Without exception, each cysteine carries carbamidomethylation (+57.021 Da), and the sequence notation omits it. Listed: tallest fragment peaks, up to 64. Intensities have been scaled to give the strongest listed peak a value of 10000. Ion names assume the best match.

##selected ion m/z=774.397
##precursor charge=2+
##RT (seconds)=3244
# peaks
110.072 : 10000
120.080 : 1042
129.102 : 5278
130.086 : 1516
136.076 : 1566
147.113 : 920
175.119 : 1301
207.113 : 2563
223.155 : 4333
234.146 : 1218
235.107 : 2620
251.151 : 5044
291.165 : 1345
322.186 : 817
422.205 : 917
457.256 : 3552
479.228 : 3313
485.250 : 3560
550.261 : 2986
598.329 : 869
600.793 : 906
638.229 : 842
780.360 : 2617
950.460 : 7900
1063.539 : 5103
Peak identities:
imm(H): 110.072
y1-H2O: 129.102
y1-NH3: 130.086
imm(Y): 136.076
y1: 147.113
a2: 207.113
LH-CO internal: 223.155
y2: 234.146
b2: 235.107
LH internal: 251.151
y3: 291.165
ALH internal: 322.186
y4: 422.205
a4: 457.256
y5: 479.228
b4: 485.250
y6: 550.261
b5: 598.329
y8: 780.360
y10: 950.460
y11: 1063.539
Peptide call: YALHLGLTEAGMGSK
Match confidence: confident
Modifications: none
Calculated mass: 1546.7814 Da
Neutral mass: 1546.779 Da

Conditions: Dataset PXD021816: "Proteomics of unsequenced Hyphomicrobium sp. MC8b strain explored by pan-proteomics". Organism: Hyphomicrobium sp. MC8b. Differential label-free shotgun proteomics of the unsequenced dichloromethane-degrading bacterium Hyphomicrobium sp. MC8b grown with dichloromethane or methanol as sole carbon source (five biological replicates each in the study), searched against a pan-proteome database of 13 Hyphomicrobium genomes. The aim was to identify proteins needed for dichloromethane degradation, notably the DcmA dehalogenase. Digested with trypsin. The measurements were made on Q Exactive HF.